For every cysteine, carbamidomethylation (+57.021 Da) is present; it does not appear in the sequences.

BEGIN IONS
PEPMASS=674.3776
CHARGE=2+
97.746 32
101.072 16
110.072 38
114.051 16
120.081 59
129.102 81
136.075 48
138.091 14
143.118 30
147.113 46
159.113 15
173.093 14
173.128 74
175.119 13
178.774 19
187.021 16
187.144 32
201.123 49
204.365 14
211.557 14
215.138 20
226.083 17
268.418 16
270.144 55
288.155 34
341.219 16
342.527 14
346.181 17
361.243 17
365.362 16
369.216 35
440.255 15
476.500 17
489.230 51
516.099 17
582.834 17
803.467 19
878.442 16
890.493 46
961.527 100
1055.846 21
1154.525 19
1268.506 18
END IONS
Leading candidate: SLSVASGANSITLK
Est. probability: 99%
PTMs: none; Chemical formula: C57H102N16O21; Theoretical neutral mass: 1346.7405 Da; Precursor error: +0.1 ppm; Intensity explained: 44%; Cleavages seen: 7 of 13; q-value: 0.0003; Protein: Alpha-2-macroglobulin domain protein (SAMN05444388_101405, A0A1M5GGP9); Order not shown by the fragments: S1-L2, G7-I11, T12-L13
Identified fragments: y1-H2O (129.102) | y1 (147.113) | a2 (173.128) | b2 (201.123) | b3-H2O (270.144) | b3 (288.155) | y3 (361.243) | b4-H2O (369.216) | y8 (803.467) | y9 (890.493) | y10 (961.527)

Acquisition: Material from Flavobacterium johnsoniae was analysed. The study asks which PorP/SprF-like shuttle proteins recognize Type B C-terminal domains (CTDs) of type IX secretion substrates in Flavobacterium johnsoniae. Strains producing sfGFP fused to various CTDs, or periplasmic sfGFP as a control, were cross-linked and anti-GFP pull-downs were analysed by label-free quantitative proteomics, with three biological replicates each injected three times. Recorded for this sample: strain: CJ1827 (streptomycin-resistant derivative of ATCC 17061); material: cell lysate; medium: Casitone Yeast Extract (CYE); extract: anti-GFP co-immunoprecipitation after DSSO cross-linking. Cleavage enzyme: trypsin. Spectra were acquired on Q Exactive Plus. Fragment m/z values are singly charged equivalents where a charge could be assigned, and as recorded otherwise.